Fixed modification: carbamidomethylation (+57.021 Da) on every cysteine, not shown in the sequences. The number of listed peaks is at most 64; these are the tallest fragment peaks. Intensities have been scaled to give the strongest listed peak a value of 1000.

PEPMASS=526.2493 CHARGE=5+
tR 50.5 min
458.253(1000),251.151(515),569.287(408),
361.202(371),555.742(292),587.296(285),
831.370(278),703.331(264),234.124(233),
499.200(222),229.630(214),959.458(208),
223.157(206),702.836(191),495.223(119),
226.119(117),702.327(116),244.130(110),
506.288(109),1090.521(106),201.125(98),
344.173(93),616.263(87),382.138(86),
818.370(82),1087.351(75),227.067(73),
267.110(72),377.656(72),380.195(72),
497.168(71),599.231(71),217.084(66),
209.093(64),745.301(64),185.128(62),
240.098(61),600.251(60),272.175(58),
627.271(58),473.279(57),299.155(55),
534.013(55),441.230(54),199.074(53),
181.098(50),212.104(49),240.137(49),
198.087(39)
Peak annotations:
internal-IA: 185.128
a(2): 223.157
y(3)²⁺: 229.630
internal-DK: 244.130
b(2): 251.151
internal-HE: 267.110
y(2)-NH3: 344.173
y(2): 361.202
b(3): 380.195
internal-HED: 382.138
y(3)-NH3: 441.230
y(3): 458.253
b(4): 495.223
internal-HEDD: 497.168
b(9)²⁺: 555.742
y(4)-H2O: 569.287
y(4): 587.296
y(5): 702.327
y(11)²⁺: 702.836
y(11)²⁺ M+1: 703.331
b(20)³⁺: 818.370
y(6): 831.370
y(7): 959.458
Proposed sequence: LHEDDKEQDIADKMKEDEPWR - 99%
Molecular formula: C111H171N31O41S | Monoisotopic mass: 2626.1969 Da | Mass error: +5.0 ppm | Explained intensity: 71% | Bonds covered: 12 of 20 | Organism: Homo sapiens | Neutral mass: 2626.210 Da | Order taken from the database: L1-H2, D5-D9, A11-M14

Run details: The sample was sourced from Homo sapiens. Conditions of this sample: material: cultured colon cancer cells; method: Q Exactive LC-MS/MS. Protease: trypsin. These are HCD spectra.